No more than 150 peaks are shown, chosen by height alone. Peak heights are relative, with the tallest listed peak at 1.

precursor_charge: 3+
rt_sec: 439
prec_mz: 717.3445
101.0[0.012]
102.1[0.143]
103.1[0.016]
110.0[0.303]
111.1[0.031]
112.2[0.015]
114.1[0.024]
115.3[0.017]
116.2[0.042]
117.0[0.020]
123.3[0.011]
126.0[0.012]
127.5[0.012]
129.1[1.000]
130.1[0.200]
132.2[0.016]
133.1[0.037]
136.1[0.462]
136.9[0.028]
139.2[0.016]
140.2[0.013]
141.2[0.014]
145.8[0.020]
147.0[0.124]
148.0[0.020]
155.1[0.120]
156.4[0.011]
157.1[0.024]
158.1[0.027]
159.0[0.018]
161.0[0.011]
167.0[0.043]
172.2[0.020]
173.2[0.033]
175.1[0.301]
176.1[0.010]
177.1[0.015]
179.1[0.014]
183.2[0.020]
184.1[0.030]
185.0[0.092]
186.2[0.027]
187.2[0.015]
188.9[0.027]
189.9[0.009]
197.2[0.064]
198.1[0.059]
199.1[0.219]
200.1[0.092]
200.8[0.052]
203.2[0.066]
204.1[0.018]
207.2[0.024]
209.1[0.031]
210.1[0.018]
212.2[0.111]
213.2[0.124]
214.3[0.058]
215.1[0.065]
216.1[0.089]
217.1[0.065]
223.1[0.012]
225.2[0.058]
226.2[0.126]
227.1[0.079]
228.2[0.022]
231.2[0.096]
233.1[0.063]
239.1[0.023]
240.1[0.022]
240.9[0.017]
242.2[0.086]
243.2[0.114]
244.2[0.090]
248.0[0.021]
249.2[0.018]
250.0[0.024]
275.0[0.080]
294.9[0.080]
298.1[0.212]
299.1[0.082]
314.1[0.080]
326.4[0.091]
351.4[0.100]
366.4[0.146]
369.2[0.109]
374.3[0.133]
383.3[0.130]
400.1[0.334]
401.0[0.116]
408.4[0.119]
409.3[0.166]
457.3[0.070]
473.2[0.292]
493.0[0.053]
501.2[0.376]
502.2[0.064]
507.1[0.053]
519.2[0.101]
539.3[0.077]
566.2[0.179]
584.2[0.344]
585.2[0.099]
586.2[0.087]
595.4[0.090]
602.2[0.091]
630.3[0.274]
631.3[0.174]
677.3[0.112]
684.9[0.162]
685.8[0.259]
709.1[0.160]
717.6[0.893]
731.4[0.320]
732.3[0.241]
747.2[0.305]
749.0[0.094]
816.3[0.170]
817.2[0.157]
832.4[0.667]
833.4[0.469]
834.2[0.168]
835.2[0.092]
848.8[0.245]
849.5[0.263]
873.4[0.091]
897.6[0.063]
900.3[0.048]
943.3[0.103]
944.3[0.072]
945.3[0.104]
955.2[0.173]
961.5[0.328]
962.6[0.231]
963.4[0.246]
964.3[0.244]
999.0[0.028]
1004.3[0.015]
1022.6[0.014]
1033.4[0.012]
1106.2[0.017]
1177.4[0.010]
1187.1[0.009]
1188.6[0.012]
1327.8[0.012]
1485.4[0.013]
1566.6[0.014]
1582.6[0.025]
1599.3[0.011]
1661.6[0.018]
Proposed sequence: HC[Carbamidomethyl]ASQYSELLETTETPKR (confident)
Chemical formula: C90H144N26O33S; Calculated monoisotopic mass: 2149.0110 Da; Precursor error: +0.3 ppm; Explained intensity: 38%; Backbone bonds with an ion: 12 of 17; Measured neutral mass: 2149.012 Da; Order not shown by the fragments: H1-C2, S4-Q5, S7-E8, P16-K17
Identified fragments: 832.4 y7; 136.1 immonium Y; 501.2 y4; 584.2 b5; 400.1 y3; 961.5 y8; 731.4 y6; 747.2 b6; 110.0 immonium H; 175.1 y1; 630.3 y5; 963.4 b8; 962.6 y8 iso1; 298.1 b2; 566.2 b5-H2O; 816.3 b7-H2O or b14-H2O^2; 366.4 y6^2; 374.3 b6^2; 383.3 y3-NH3; 401.0 y3 iso1; 369.2 b3; 945.3 b8-H2O; 585.2 b5 iso1; 185.0 b3^2; 595.4 b10^2; 502.2 y4 iso1; 200.8 y3^2; 158.1 y1-NH3; 157.1 y1-H2O

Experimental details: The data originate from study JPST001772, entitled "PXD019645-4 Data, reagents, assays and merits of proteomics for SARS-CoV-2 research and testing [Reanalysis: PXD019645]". Protein cleavage by trypsin. Acquired on Orbitrap Fusion Lumos. Fragment m/z values are accurate only to about 0.5.